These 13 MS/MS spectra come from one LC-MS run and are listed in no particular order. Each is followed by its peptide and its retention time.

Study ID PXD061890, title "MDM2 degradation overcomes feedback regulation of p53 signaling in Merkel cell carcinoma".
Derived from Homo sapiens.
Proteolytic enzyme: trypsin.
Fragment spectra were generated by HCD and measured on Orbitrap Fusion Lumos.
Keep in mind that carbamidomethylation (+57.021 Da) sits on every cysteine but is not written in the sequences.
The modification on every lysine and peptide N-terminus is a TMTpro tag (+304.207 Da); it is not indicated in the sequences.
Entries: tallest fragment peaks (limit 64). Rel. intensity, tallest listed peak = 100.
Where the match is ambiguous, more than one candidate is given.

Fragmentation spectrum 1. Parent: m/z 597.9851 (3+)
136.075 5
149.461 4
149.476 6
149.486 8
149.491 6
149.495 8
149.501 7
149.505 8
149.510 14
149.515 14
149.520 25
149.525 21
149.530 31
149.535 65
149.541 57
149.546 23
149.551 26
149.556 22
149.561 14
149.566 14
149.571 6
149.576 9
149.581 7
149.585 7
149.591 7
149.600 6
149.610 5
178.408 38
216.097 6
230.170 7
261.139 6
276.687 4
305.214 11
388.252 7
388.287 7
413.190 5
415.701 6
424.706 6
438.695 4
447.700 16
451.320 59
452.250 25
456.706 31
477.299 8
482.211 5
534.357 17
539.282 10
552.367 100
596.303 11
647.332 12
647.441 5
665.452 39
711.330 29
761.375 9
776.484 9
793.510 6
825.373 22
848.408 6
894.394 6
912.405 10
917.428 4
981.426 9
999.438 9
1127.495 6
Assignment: M[Oxidation]SGDNSSQLTK
Estimated confidence: confident, 99%
Peak annotations: [(276.687, "y2^2+"), (305.214, "intact tag"), (388.252, "y4-H2O^2+"), (451.320, "y1"), (452.250, "b1"), (534.357, "y2-H2O"), (539.282, "b2"), (552.367, "y2"), (596.303, "b3"), (647.332, "b4-CH4SO"), (647.441, "y3-H2O"), (665.452, "y3"), (711.330, "b4"), (761.375, "b5-CH4SO"), (776.484, "y4-NH3"), (793.510, "y4"), (825.373, "b5"), (848.408, "b6-CH4SO"), (894.394, "b6-H2O"), (912.405, "b6"), (981.426, "b7-H2O"), (999.438, "b7"), (1127.495, "b8")]
tR = 9.1 min

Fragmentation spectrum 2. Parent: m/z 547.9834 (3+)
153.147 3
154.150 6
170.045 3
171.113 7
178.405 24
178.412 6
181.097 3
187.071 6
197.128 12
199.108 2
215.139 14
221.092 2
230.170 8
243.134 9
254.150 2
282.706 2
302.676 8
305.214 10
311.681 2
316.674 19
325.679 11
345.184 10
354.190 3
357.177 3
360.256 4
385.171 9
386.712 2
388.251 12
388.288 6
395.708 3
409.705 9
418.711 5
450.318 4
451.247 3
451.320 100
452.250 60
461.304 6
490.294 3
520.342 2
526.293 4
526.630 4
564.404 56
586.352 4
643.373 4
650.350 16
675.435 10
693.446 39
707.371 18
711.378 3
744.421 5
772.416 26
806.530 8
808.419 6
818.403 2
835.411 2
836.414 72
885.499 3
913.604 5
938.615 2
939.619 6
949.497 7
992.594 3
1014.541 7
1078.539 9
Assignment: M[Oxidation]PTGEIEIK
Estimated confidence: confident, 99%
Peak annotations: [(171.113, "internal PT-CO"), (181.097, "internal PT-H2O"), (187.071, "internal GE"), (199.108, "internal PT"), (215.139, "internal EI-CO"), (243.134, "internal EI"), (282.706, "y2^2+"), (305.214, "intact tag"), (385.171, "internal PTGE"), (451.320, "y1"), (452.250, "b1"), (564.404, "y2"), (586.352, "b3-CH4SO"), (643.373, "b4-CH4SO"), (650.350, "b3"), (675.435, "y3-H2O"), (693.446, "y3"), (707.371, "b4"), (772.416, "b5-CH4SO"), (806.530, "y4"), (808.419, "a5"), (818.403, "b5-H2O"), (836.414, "b5"), (885.499, "b6-CH4SO"), (949.497, "b6"), (992.594, "y6"), (1014.541, "b7-CH4SO"), (1078.539, "b7")]
tR = 25.5 min

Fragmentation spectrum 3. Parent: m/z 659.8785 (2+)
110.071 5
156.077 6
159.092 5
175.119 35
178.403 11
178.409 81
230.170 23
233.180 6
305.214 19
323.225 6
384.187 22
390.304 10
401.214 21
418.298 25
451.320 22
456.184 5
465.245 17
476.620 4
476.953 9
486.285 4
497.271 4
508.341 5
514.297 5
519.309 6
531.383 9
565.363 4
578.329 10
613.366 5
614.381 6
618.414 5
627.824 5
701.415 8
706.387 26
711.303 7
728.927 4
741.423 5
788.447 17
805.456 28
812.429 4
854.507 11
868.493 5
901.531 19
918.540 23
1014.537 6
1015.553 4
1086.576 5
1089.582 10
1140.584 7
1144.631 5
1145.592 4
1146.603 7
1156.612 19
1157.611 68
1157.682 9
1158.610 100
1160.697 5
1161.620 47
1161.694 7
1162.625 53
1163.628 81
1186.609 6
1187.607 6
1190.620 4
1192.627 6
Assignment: CLQVLPER
Estimated confidence: confident, 99%
Peak annotations: [(175.119, "y1"), (305.214, "intact tag"), (384.187, "y3-NH3"), (401.214, "y3"), (465.245, "b1"), (497.271, "y4-NH3"), (514.297, "y4"), (578.329, "b2"), (613.366, "y5"), (706.387, "b3"), (741.423, "y6"), (805.456, "b4"), (854.507, "y7"), (918.540, "b5"), (1144.631, "b7")]
tR = 25.8 min

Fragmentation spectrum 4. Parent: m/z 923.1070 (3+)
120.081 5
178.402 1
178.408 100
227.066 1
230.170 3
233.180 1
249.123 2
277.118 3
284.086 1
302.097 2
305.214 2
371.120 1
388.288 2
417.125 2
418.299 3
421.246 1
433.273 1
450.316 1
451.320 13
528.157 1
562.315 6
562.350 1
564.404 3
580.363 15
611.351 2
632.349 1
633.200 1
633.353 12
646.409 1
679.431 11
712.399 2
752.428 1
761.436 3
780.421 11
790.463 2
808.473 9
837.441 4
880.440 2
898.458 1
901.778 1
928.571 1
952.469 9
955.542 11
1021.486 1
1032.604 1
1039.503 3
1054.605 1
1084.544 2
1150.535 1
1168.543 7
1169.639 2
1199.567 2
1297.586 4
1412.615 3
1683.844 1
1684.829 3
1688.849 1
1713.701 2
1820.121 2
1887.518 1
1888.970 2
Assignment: GAEAFGDSEEDGEDVFEVEK
Estimated confidence: confident, 99%
Peak annotations: [(120.081, "Imm-F"), (249.123, "internal FE-CO"), (277.118, "internal FE"), (284.086, "internal EDG-H2O"), (302.097, "internal EDG"), (305.214, "intact tag"), (417.125, "internal DGED"), (433.273, "b2"), (451.320, "y1"), (562.315, "b3"), (562.350, "y2-H2O"), (580.363, "y2"), (633.353, "b4"), (679.431, "y3"), (752.428, "a5"), (780.421, "b5"), (790.463, "y4-H2O"), (808.473, "y4"), (837.441, "b6"), (952.469, "b7"), (955.542, "y5"), (1021.486, "b8-H2O"), (1039.503, "b8"), (1054.605, "y6"), (1150.535, "b9-H2O"), (1168.543, "b9"), (1169.639, "y7"), (1297.586, "b10"), (1412.615, "b11"), (1713.701, "b14")]
tR = 48.2 min

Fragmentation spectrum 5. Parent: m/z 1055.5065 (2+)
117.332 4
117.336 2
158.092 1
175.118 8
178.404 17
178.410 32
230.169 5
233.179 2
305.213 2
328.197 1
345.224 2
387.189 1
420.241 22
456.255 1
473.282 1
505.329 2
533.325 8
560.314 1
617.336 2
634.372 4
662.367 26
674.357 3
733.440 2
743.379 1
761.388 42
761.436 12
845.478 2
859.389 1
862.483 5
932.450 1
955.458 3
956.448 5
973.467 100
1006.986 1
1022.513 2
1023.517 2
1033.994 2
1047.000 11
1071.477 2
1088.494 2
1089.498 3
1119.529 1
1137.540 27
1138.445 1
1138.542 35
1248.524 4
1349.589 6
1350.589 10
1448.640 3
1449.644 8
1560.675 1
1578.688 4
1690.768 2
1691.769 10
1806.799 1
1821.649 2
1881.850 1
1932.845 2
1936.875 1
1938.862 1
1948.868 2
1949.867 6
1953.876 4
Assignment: DLEVTCDPDSGGSQGLR
Estimated confidence: confident, 99%
Peak annotations: [(158.092, "y1-NH3"), (175.118, "y1"), (305.213, "intact tag"), (328.197, "y3-NH3"), (345.224, "y3"), (420.241, "b1"), (456.255, "y4-NH3"), (473.282, "y4"), (505.329, "a2"), (533.325, "b2"), (560.314, "y5"), (617.336, "y6"), (634.372, "a3"), (662.367, "b3"), (674.357, "y7"), (733.440, "a4"), (743.379, "y8-H2O"), (761.388, "y8"), (761.436, "b4"), (859.389, "y9-NH3"), (862.483, "b5"), (955.458, "y10-H2O"), (956.448, "y10-NH3"), (973.467, "y10"), (1022.513, "b6"), (1023.517, "b6 iso1"), (1047.000, "precursor-NH3^2+"), (1071.477, "y11-NH3"), (1088.494, "y11"), (1119.529, "b7-H2O"), (1137.540, "b7"), (1138.542, "b7 iso1"), (1248.524, "y12"), (1448.640, "y14"), (1690.768, "y16")]
tR = 18.4 min

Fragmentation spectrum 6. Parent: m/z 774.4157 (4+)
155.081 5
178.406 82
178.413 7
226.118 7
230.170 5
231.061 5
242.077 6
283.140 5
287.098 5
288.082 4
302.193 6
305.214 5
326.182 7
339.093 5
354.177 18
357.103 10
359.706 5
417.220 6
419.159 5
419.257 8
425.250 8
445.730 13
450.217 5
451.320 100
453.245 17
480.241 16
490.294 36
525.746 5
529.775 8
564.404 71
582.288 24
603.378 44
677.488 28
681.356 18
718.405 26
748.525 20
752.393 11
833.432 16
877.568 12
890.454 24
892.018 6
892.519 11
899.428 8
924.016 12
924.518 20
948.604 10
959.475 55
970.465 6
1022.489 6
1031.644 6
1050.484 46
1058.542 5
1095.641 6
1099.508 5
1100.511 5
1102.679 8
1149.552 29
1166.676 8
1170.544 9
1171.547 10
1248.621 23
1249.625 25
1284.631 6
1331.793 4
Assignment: NAIDDGCVVPGAGAVEVAM[Oxidation]AEALIK
Estimated confidence: confident, 99%
Peak annotations: [(155.081, "internal PG"), (226.118, "internal PGA"), (231.061, "internal DD"), (283.140, "internal PGAG"), (288.082, "internal DDG"), (305.214, "intact tag"), (354.177, "internal PGAGA"), (419.159, "internal AM[Oxidation]AE"), (419.257, "b1"), (451.320, "y1"), (453.245, "internal PGAGAV"), (490.294, "b2"), (564.404, "y2"), (603.378, "b3"), (677.488, "y3"), (718.405, "b4"), (748.525, "y4"), (833.432, "b5"), (877.568, "y5"), (890.454, "b6"), (892.018, "y16-CH4SO^2+"), (892.519, "y16-CH4SO^2+ iso1"), (924.016, "y16^2+"), (924.518, "y16^2+ iso1"), (948.604, "y6"), (1022.489, "a7"), (1031.644, "y7-CH4SO"), (1050.484, "b7"), (1095.641, "y7"), (1102.679, "y8-CH4SO"), (1149.552, "b8"), (1166.676, "y8"), (1248.621, "b9"), (1249.625, "b9 iso1")]
tR = 81.0 min

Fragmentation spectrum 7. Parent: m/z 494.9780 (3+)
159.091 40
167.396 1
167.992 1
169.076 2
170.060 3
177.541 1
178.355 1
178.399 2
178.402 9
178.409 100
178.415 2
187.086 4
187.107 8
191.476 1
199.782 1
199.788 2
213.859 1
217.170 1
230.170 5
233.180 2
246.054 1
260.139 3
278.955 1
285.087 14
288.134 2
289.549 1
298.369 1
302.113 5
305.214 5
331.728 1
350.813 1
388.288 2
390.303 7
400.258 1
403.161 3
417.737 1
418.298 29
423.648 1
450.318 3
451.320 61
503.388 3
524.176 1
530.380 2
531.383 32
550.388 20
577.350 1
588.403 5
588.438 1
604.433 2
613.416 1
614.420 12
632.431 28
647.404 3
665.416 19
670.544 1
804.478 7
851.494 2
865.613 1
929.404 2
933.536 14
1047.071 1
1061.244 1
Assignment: LLTWDVK
Estimated confidence: confident, 99%
Peak annotations: [(159.091, "Imm-W"), (260.139, "internal TW-CO"), (288.134, "internal TW"), (302.113, "internal WD"), (305.214, "intact tag"), (390.303, "a1"), (403.161, "internal TWD"), (417.737, "y4-NH3^2+"), (418.298, "b1"), (451.320, "y1"), (503.388, "a2"), (531.383, "b2"), (550.388, "y2"), (604.433, "a3"), (614.420, "b3-H2O"), (632.431, "b3"), (647.404, "y3-H2O"), (665.416, "y3"), (851.494, "y4"), (933.536, "b5")]
tR = 63.0 min

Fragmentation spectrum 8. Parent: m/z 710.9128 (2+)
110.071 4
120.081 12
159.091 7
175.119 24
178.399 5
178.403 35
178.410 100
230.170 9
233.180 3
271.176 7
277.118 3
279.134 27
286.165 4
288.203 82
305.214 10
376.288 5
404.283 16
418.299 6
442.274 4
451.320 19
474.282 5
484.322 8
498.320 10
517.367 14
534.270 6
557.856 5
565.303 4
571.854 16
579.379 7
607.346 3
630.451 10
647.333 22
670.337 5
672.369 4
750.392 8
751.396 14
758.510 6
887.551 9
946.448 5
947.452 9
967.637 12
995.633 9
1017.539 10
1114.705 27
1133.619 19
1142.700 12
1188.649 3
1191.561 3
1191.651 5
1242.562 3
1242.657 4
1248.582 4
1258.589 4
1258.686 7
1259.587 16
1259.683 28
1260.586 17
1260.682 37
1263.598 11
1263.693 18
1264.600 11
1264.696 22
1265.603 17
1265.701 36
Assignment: VLIQEMDLR
Estimated confidence: confident, 99%
Peak annotations: [(175.119, "y1"), (271.176, "y2-NH3"), (288.203, "y2"), (305.214, "intact tag"), (376.288, "a1"), (404.283, "b1"), (517.367, "b2"), (534.270, "y4"), (630.451, "b3"), (758.510, "b4"), (887.551, "b5"), (1017.539, "y8"), (1133.619, "b7")]
tR = 51.4 min

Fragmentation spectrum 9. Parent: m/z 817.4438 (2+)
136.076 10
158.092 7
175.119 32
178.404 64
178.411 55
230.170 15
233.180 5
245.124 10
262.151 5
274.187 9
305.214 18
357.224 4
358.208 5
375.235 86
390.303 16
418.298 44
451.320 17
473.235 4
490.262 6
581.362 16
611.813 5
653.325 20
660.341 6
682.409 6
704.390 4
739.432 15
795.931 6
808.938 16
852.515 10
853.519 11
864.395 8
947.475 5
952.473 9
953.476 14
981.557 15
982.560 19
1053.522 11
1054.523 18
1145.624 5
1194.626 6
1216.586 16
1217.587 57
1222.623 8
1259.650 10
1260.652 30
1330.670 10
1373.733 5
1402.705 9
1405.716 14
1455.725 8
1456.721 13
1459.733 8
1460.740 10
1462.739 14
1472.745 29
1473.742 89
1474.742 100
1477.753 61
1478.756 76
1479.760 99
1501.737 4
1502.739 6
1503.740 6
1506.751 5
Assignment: LYTGLEYDLSR
Estimated confidence: confident, 99%
Peak annotations: [(136.076, "Imm-Y"), (158.092, "y1-NH3"), (175.119, "y1"), (245.124, "y2-NH3"), (262.151, "y2"), (305.214, "intact tag"), (357.224, "y3-H2O"), (358.208, "y3-NH3"), (375.235, "y3"), (390.303, "a1"), (418.298, "b1"), (473.235, "y4-NH3"), (490.262, "y4"), (581.362, "b2"), (653.325, "y5"), (682.409, "b3"), (739.432, "b4"), (852.515, "b5"), (853.519, "b5 iso1"), (952.473, "y8"), (981.557, "b6"), (1053.522, "y9"), (1216.586, "y10"), (1259.650, "b8")]
tR = 48.0 min

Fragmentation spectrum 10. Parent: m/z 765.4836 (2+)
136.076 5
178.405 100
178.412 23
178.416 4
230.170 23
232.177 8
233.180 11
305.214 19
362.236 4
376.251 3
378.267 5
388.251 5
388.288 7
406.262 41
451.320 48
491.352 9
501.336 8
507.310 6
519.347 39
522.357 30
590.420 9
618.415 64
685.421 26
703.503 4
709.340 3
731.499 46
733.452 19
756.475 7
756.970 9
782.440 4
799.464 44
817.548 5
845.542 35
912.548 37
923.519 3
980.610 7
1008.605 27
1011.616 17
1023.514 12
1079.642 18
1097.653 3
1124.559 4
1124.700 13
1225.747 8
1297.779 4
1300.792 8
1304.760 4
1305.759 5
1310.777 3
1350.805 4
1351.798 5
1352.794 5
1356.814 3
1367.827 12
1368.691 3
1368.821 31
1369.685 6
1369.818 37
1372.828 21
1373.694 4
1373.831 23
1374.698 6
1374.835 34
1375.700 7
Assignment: TIVINYAK
Estimated confidence: confident, 99%
Peak annotations: [(136.076, "Imm-Y"), (305.214, "intact tag"), (378.267, "a1"), (406.262, "b1"), (451.320, "y1"), (491.352, "a2"), (501.336, "b2-H2O"), (519.347, "b2"), (522.357, "y2"), (590.420, "a3"), (618.415, "b3"), (685.421, "y3"), (703.503, "a4"), (731.499, "b4"), (756.475, "precursor-H2O^2+"), (756.970, "precursor-NH3^2+"), (782.440, "y4-NH3"), (799.464, "y4"), (817.548, "a5"), (845.542, "b5"), (912.548, "y5"), (980.610, "a6"), (1008.605, "b6"), (1011.616, "y6"), (1079.642, "b7"), (1124.700, "y7")]
tR = 36.9 min

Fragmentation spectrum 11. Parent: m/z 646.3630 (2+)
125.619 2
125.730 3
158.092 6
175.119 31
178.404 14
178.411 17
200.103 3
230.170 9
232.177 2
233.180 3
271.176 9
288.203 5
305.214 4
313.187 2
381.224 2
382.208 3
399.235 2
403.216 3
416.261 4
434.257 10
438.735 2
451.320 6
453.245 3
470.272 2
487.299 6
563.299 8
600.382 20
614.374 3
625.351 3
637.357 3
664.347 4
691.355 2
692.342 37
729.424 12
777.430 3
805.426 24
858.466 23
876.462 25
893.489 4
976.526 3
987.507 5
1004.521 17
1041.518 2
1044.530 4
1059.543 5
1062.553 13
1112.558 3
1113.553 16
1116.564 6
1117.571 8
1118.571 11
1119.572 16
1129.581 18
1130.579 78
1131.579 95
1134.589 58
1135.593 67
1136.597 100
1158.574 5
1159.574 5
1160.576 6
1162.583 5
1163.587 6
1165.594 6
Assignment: EEEIAQLR
Estimated confidence: confident, 99%
Peak annotations: [(158.092, "y1-NH3"), (175.119, "y1"), (271.176, "y2-NH3"), (288.203, "y2"), (305.214, "intact tag"), (313.187, "internal IAQ"), (399.235, "y3-NH3"), (416.261, "y3"), (434.257, "b1"), (470.272, "y4-NH3"), (487.299, "y4"), (563.299, "b2"), (600.382, "y5"), (637.357, "precursor-H2O^2+"), (664.347, "a3"), (692.342, "b3"), (729.424, "y6"), (777.430, "a4"), (805.426, "b4"), (858.466, "y7"), (876.462, "b5"), (976.526, "a6"), (1004.521, "b6")]
tR = 15.0 min

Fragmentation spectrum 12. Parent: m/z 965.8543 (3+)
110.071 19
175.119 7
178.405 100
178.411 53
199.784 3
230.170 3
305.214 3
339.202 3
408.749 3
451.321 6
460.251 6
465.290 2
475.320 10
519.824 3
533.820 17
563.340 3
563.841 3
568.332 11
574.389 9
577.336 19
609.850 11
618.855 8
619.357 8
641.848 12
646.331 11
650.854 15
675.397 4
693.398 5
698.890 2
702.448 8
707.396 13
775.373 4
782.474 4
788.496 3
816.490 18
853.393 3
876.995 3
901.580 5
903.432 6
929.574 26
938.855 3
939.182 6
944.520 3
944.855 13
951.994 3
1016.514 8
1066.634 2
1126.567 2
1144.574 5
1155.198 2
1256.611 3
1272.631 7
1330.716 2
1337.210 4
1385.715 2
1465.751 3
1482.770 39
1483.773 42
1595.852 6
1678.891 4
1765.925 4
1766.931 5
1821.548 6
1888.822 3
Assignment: GIVQNLHSM[Oxidation]LPIQQLQEWGVER
Estimated confidence: confident, 99%
Peak annotations: [(110.071, "Imm-H"), (175.119, "y1"), (305.214, "intact tag"), (339.202, "internal PIQ"), (460.251, "y4"), (475.320, "b2"), (533.820, "b7^2+"), (568.332, "b8-H2O^2+"), (574.389, "b3"), (577.336, "b8^2+"), (641.848, "b9-H2O^2+"), (646.331, "y5"), (650.854, "b9^2+"), (702.448, "b4"), (707.396, "b10^2+"), (775.373, "y6"), (788.496, "a5"), (816.490, "b5"), (901.580, "a6"), (903.432, "y7"), (929.574, "b6"), (944.520, "precursor-CH4SO^3+"), (1016.514, "y8"), (1066.634, "b7"), (1126.567, "y9-H2O"), (1144.574, "y9"), (1272.631, "y10"), (1385.715, "y11"), (1465.751, "y12-NH3"), (1482.770, "y12"), (1483.773, "y12 iso1"), (1595.852, "y13"), (1678.891, "y14-CH4SO"), (1765.925, "y15-CH4SO"), (1766.931, "y15-CH4SO iso1")]
tR = 73.3 min

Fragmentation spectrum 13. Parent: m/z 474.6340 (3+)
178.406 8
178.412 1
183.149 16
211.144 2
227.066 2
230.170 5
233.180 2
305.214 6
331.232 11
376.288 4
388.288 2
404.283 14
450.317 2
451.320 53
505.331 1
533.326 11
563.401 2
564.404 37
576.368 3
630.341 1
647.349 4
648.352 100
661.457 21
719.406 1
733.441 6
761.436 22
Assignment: VEDLPLK
Estimated confidence: confident, 98%
Peak annotations: [(183.149, "internal LP-CO"), (211.144, "internal LP"), (305.214, "intact tag"), (331.232, "y3^2+"), (376.288, "a1"), (404.283, "b1"), (451.320, "y1"), (505.331, "a2"), (533.326, "b2"), (564.404, "y2"), (630.341, "b3-H2O"), (648.352, "b3"), (661.457, "y3"), (733.441, "a4"), (761.436, "b4")]
tR = 41.2 min